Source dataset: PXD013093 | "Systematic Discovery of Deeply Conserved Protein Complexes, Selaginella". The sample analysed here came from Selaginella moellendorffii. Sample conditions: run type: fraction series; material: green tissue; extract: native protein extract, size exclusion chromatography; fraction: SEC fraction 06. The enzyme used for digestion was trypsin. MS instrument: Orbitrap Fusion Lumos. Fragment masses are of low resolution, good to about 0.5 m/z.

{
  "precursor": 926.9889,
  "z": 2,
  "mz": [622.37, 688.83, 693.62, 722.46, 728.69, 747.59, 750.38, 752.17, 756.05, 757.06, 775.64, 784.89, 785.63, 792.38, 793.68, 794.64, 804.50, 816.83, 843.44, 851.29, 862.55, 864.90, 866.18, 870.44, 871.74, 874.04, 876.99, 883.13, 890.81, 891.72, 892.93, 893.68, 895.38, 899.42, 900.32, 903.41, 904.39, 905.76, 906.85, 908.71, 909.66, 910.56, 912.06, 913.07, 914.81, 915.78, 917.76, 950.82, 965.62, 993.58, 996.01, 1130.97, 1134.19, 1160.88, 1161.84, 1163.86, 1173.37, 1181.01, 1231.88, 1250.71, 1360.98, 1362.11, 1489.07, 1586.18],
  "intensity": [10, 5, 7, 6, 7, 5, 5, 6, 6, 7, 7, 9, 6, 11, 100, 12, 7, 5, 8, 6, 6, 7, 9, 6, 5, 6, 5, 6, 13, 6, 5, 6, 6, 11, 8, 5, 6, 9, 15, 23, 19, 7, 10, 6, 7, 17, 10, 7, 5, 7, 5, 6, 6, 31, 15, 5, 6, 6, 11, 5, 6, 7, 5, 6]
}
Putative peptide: APVPQEAPISATVADATSK
Probability correct: 0.99
Modified residues: none | Formula: C80H133N21O29 | Calculated monoisotopic mass: 1851.9578 Da | Error: +2.9 ppm | Cleavages seen: 7 of 18 | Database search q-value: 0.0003 | From protein: Uncharacterized protein (SELMODRAFT_444278, D8S8M4) | Protein's organism: Selaginella moellendorffii | Neutral mass: 1851.963 Da
Explained peaks: 793.68 (y16(2+)), 1160.88 (y12), 1161.84 (y12+i), 792.38 (y8), 1231.88 (y13), 622.37 (b6), 843.44 (y17(2+)), 775.64 (y8-NH3), 693.62 (b7), 1360.98 (y14), 1489.07 (y15)